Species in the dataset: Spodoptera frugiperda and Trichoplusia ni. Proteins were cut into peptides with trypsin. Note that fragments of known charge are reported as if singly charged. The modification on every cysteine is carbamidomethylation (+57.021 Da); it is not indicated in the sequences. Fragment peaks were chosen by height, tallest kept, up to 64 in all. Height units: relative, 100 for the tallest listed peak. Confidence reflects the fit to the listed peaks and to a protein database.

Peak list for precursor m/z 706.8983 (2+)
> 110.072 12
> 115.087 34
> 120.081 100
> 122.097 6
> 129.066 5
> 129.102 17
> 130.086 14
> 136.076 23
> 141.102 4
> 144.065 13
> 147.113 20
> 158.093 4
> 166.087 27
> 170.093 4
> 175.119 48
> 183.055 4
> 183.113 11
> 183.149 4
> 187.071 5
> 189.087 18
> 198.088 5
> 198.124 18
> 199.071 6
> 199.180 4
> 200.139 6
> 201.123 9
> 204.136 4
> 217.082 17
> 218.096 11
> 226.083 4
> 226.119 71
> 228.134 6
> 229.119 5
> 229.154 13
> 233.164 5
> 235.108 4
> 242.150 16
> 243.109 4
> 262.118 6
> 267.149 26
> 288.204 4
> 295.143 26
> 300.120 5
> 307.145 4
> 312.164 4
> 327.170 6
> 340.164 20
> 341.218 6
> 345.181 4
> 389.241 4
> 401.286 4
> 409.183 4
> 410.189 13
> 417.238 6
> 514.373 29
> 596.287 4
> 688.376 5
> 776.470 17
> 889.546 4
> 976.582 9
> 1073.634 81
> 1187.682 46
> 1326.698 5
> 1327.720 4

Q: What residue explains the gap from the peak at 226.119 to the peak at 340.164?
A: It works out to 114.045, which fits asparagine (N) (residue mass 114.043).

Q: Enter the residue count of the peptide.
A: Peptide length = 12 residues.

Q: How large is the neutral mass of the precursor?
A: The calculation (m/z − 1.00728) × 2 returns 1411.782 Da.

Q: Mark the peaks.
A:
120.081: Imm-F
158.093: y1-NH3
175.119: y1
183.113: internal SL-H2O
198.124: a2
201.123: internal SL
226.119: b2
229.119: internal DL
243.109: internal QN
288.204: y2
312.164: a3
340.164: b3
401.286: y3
514.373: y4
776.470: y6
889.546: y7
976.582: y8
1073.634: y9
1187.682: y10

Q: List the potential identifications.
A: PQNPSLFDLLLR (99%)

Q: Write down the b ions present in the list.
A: b2 and b3.

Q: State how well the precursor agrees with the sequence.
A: Calculation gives m/z 706.8985, hence an error of -0.2 ppm.

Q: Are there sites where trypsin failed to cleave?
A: No, none.